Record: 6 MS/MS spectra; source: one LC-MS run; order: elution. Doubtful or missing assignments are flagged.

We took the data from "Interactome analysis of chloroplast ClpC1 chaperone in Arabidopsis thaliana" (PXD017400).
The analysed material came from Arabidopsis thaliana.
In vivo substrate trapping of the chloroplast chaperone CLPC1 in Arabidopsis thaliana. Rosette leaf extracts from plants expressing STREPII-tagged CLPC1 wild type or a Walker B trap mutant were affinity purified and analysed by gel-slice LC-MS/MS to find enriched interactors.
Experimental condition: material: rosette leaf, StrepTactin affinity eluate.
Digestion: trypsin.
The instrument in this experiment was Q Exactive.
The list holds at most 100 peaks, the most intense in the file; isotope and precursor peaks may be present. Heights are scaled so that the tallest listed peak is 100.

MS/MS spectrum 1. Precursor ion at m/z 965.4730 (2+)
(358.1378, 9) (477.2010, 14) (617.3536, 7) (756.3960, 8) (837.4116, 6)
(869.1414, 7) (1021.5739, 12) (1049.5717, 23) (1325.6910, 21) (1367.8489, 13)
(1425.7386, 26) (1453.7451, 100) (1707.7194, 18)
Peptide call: LVNSREGPPVFEQPEMT 0.90
Matched peaks:
  477.2010 y4
  756.3960 b7
  1021.5739 a10
  1049.5717 b10
  1325.6910 b12
  1425.7386 a13
  1453.7451 b13

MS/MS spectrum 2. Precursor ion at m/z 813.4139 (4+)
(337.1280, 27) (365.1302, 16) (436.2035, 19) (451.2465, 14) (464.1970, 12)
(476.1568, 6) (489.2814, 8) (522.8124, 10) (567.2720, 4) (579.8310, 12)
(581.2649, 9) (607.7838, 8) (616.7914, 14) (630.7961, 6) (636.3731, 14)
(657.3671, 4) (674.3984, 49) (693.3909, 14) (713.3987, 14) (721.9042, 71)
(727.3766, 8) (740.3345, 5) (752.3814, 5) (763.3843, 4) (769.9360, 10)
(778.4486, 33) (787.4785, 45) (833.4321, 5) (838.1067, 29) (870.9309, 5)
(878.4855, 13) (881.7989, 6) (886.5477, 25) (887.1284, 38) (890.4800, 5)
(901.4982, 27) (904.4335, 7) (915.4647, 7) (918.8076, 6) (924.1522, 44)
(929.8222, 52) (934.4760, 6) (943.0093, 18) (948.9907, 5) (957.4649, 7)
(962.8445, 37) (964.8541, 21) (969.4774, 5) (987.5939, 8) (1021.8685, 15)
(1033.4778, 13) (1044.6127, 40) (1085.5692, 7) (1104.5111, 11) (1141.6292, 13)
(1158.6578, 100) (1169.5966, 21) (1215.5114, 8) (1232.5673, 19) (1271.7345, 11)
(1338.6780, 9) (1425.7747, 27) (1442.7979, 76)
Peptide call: GCGFVQFANRQSAEEAIGNLNGTVIGKNTVR 0.99
Matched peaks:
  365.1302 b4
  436.2035 a5
  464.1970 b5
  489.2814 y4
  522.8124 y10++
  579.8310 y11++
  636.3731 y12++
  657.3671 y6-NH3
  674.3984 y6
  693.3909 y13++
  713.3987 y14-NH3++
  721.9042 y14++
  769.9360 y15-NH3++
  778.4486 y15++
  787.4785 y7
  838.1067 y24+++
  878.4855 y17++
  886.5477 y8
  887.1284 y25+++
  929.8222 y26+++
  943.0093 y18++
  962.8445 y27+++
  987.5939 y9
  1044.6127 y10
  1141.6292 y11-NH3
  1158.6578 y11
  1232.5673 b24++
  1271.7345 y12
  1425.7747 y14-NH3
  1442.7979 y14

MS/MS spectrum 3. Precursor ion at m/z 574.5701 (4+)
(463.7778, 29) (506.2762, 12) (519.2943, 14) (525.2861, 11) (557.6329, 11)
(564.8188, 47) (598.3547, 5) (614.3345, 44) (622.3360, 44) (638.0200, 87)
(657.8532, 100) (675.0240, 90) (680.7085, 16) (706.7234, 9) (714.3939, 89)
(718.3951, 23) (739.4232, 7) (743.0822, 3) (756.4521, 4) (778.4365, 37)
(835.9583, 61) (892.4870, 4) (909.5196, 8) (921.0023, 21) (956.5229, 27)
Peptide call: AALQAGIDKLADCVGLTLGPRGR 0.99
Matched peaks:
  463.7778 y9++
  519.2943 y15+++
  525.2861 y5-NH3
  557.6329 y16+++
  564.8188 y11++
  614.3345 y18+++
  622.3360 y12++
  638.0200 y19+++
  657.8532 y13++
  680.7085 y20+++
  714.3939 y14++
  718.3951 y21+++
  739.4232 y7-NH3
  756.4521 y7
  778.4365 y15++
  835.9583 y16++
  892.4870 y17++
  909.5196 y9-NH3
  921.0023 y18++
  956.5229 y19++

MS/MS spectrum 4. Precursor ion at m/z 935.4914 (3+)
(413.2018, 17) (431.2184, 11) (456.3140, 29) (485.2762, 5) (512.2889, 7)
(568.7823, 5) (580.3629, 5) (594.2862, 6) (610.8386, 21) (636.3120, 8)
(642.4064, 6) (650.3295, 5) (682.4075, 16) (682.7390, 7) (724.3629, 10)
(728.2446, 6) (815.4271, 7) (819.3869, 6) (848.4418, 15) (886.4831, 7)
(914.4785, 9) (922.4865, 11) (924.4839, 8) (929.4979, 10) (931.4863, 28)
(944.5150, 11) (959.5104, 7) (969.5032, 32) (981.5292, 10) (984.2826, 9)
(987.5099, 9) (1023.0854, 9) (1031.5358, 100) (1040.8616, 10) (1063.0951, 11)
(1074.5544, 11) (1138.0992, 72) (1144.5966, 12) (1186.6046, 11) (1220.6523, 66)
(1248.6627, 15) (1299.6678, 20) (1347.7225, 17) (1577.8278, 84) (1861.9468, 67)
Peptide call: SLETVNVTVGQVTEVDKDTFWPIVK 0.90
Matched peaks:
  413.2018 b4-H2O
  431.2184 b4
  456.3140 y4
  642.4064 y5
  922.4865 y16-H2O++
  929.4979 p-H2O+++
  931.4863 y16++
  987.5099 y8-H2O
  1031.5358 y18++
  1138.0992 y20++
  1248.6627 y10
  1347.7225 y11
  1577.8278 y13
  1861.9468 y16

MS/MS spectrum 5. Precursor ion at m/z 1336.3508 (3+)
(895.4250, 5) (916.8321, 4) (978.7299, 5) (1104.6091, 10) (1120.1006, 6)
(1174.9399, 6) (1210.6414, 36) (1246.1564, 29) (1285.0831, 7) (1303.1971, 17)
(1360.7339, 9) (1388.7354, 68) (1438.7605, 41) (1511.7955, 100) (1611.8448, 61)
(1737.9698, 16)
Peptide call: ASENGPDLSIFVGDLAPDVSDAVLLETFAGRYPSVKGAK with an M+1 precursor 0.30 or ASEN[+0.9840]GPDLSIFVGDLAPDVSDAVLLETFAGRYPSVKGAK 0.30 or something unlisted 0.40
Matched peaks under the best match:
  1104.6091 y21++
  1210.6414 y23++
  1246.1564 y24++
  1388.7354 y27++
  1511.7955 y29++
  1611.8448 y31++

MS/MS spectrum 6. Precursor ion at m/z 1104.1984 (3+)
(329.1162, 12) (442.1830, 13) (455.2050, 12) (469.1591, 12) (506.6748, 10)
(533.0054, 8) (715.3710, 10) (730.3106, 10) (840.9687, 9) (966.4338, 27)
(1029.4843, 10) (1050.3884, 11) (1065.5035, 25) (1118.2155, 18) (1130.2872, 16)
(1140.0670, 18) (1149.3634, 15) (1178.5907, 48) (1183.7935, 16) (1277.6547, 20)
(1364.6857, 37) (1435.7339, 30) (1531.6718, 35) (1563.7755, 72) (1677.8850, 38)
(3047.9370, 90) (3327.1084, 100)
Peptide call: DGSSISGSGLGDPDLEFLQASVLVAETSMHYK 0.60 or something unlisted 0.40
Matched peaks:
  966.4338 y8
  1065.5035 y9
  1178.5907 y10
  1277.6547 y11
  1364.6857 y12
  1435.7339 y13
  1563.7755 y14